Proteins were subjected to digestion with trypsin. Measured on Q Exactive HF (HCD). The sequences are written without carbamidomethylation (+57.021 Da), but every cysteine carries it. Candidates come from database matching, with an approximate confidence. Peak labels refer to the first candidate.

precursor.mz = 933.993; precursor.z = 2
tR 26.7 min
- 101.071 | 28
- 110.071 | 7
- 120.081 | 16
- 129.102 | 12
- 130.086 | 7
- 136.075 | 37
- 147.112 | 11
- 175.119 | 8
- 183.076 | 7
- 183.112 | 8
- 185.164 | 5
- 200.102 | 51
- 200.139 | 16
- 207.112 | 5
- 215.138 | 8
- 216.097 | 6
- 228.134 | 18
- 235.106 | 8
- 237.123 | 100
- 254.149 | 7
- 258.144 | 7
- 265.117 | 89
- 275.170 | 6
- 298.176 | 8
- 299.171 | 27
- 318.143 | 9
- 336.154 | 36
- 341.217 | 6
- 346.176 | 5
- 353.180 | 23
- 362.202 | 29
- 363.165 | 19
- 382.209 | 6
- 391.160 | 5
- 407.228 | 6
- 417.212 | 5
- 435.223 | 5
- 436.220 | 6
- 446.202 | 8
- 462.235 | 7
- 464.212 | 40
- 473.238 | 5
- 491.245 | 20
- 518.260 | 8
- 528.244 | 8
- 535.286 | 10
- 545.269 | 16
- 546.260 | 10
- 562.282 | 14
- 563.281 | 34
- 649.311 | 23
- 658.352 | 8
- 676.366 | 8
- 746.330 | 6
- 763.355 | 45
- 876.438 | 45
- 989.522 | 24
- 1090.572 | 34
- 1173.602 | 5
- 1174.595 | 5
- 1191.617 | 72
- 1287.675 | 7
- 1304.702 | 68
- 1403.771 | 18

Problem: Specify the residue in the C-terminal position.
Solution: That is lysine (K).

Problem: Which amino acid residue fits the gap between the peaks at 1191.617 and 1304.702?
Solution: Subtraction gives 113.085, which matches the residue mass of leucine or isoleucine (L/I) (113.084).

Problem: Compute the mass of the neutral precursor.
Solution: 1865.971 Da. Working: subtract the proton mass 1.00728 from the m/z, then multiply by 2.

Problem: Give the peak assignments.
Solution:
237.123 a2+
265.117 b2+
1191.617 y11+
1304.702 y12+
200.102 internal AQ
876.438 y8+
763.355 y7+
464.212 b4+
136.075 immonium Y
336.154 b3+
1090.572 y10+
563.281 b5+
362.202 y3+
101.071 immonium Q
299.171 internal AQV
989.522 y9+
649.311 y6+
491.245 y4+
363.165 internal YAQ
1403.771 y13+
228.134 internal QV
545.269 b5-H2O+
200.139 internal QV-CO
562.282 y5+
129.102 y1-H2O+
147.112 y1+
535.286 a5+
546.260 b5-NH3+
318.143 b3-H2O+
446.202 b4-H2O+
676.366 b6+
235.106 internal YA
215.138 internal IT
658.352 b6-H2O+
130.086 y1-NH3+
462.235 internal YAQV
258.144 y2-NH3+
341.217 internal QVI
746.330 y7-NH3+
275.170 y2+
436.220 a4+
216.097 internal SQ
1174.595 y11-NH3+
207.112 internal YA-CO
473.238 y4-H2O+
1173.602 y11-H2O+

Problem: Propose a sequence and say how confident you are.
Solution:
1) TYAQVITTLINSAESQK (prob. 0.99)

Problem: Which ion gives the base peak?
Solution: Identity of m/z 237.123: a2+ - the first 2 residues (TY), charge 1+, minus CO.

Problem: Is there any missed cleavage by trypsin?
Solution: Zero missed sites.